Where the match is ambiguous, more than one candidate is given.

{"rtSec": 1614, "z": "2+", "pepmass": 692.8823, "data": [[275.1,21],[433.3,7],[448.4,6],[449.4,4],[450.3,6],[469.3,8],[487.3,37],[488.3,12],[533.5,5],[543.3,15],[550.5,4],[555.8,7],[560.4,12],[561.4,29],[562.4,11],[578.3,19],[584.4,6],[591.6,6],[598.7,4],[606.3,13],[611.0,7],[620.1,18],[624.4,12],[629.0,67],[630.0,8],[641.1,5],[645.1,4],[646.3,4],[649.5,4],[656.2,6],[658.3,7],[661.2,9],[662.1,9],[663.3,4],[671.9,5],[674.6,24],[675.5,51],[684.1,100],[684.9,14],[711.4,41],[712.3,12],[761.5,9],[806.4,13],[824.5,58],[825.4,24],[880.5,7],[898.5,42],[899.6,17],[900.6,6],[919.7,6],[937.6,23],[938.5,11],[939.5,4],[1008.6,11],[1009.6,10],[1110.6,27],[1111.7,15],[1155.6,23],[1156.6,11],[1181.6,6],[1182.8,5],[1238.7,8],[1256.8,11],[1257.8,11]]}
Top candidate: KTFAIISHPDAGK
Confidence: 99%
Modifications: none
Calculated monoisotopic mass: 1383.7510 Da
Precursor mass error: -0.7 ppm
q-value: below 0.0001
Protein: Peptide chain release factor 3 (prfC, A6QFN0)
Taxon: Staphylococcus aureus
Neutral mass: 1383.750 Da
Residues whose order the peaks leave open: P9-D10, G12-K13
Matched peaks: 275.1 is y3 +AGK, 487.3 is y5 +PD, 624.4 is y6 +H, 711.4 is y7 +S, 824.5 is y8 +I, 937.6 is y9 +I, 1008.6 is y10 +A, 1155.6 is y11 +F, 578.3 is y11^2, 1256.8 is y12 +T, 629.0 is y12^2, 448.4 is b4, 561.4 is b5 +I, 674.6 is b6 +I, 761.5 is b7 +S, 898.5 is b8 +H, 1110.6 is b10 +PD, 555.8 is b10^2, 1181.6 is b11 +A, 606.3 is y6-18, 806.4 is y8-18, 919.7 is y9-18, 543.3 is b5-18, 880.5 is b8-18, 533.5 is a5, 684.1 is precursor-18^2, 488.3 is y5 iso1, 562.4 is b5 iso1, 712.3 is y7 iso1, 825.4 is y8 iso1, 899.6 is b8 iso1, 938.5 is y9 iso1, 1111.7 is b10 iso1, 1156.6 is y11 iso1, 1182.8 is b11 iso1

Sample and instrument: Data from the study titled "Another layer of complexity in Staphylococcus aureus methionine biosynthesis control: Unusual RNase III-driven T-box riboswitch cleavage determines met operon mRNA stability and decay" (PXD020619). The sample was taken from Staphylococcus aureus subsp. aureus str. Newman. Protein cleavage by trypsin. Fragmentation | CID. The fragment scans are low resolution (about ±0.5 m/z).